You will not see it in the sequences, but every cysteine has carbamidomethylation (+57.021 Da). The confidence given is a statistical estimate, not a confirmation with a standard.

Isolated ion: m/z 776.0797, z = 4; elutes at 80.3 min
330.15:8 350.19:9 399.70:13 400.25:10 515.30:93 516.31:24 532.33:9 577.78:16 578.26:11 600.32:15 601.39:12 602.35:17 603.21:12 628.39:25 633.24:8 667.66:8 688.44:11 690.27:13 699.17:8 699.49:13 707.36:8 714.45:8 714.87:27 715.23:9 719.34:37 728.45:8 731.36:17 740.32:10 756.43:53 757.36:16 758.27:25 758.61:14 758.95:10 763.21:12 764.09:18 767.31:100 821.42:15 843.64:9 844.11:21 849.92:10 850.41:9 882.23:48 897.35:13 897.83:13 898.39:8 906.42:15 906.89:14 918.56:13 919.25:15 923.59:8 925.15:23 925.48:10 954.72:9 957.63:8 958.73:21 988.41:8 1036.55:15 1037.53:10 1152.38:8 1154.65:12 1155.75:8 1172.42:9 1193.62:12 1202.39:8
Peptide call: DLTQDDEDDEDEIIEEHM[+15.9949]DVPAMKPR, very likely, 90%
PTMs: oxidation on M18
Error: -7.3 ppm
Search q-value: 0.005
Source protein: Cyclic nucleotide-binding domain-containing protein (AB1Y20_006980, A0AB34J013)
Matched peaks:
330.15	b3
400.25	y3
602.35	y5
688.44	b6
699.49	y6
728.45	y12++
767.31	b13++
882.23	y22+++
906.42	y15++
1152.38	b19++

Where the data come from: The sample is from Prymnesium parvum. Conditions of this sample: strain: 12B1; material: lyophilized cell pellet; extract: tryptic peptides (urea/SDS lysate). Digested with trypsin. These are CID spectra acquired on Orbitrap Fusion. Fragment tolerance: 0.5 m/z.